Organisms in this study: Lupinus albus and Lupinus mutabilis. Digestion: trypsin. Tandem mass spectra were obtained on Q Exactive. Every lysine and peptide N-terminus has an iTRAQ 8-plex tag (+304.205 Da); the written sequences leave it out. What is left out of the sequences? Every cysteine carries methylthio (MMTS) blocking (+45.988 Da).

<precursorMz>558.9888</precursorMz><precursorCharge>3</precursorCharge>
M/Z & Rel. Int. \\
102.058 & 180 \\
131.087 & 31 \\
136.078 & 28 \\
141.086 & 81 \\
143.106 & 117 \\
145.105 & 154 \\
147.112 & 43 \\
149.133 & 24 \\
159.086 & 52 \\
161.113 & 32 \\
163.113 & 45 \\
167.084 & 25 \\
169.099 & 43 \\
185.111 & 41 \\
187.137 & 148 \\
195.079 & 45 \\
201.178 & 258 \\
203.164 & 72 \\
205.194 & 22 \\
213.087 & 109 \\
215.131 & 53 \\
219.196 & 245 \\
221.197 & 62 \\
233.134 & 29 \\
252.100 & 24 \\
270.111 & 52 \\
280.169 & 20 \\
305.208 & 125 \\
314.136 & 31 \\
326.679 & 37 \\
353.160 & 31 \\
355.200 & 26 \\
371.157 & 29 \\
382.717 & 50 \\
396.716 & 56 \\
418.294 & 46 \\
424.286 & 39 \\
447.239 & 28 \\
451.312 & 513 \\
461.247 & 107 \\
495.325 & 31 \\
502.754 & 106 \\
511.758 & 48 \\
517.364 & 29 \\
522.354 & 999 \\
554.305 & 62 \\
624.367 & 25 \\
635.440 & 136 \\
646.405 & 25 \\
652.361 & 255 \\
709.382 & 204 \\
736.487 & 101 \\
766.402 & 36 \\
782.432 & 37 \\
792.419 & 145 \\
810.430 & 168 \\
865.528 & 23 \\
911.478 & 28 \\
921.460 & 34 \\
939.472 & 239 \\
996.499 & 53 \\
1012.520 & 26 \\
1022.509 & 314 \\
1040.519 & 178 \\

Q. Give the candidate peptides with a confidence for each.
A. FAEGTETIAK [99%]

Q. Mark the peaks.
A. 424.286 [a1+]; 495.325 [a2+]; 522.354 [y2+]; 624.367 [a3+]; 635.440 [y3+]; 652.361 [b3+]; 709.382 [b4+]; 736.487 [y4+]; 782.432 [a5+]; 792.419 [b5-H2O+]; 810.430 [b5+]; 865.528 [y5+]; 911.478 [a6+]; 921.460 [b6-H2O+]; 939.472 [b6+]; 1012.520 [a7+]; 1022.509 [b7-H2O+]; 1040.519 [b7+]

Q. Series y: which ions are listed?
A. y2, y3, y4 and y5.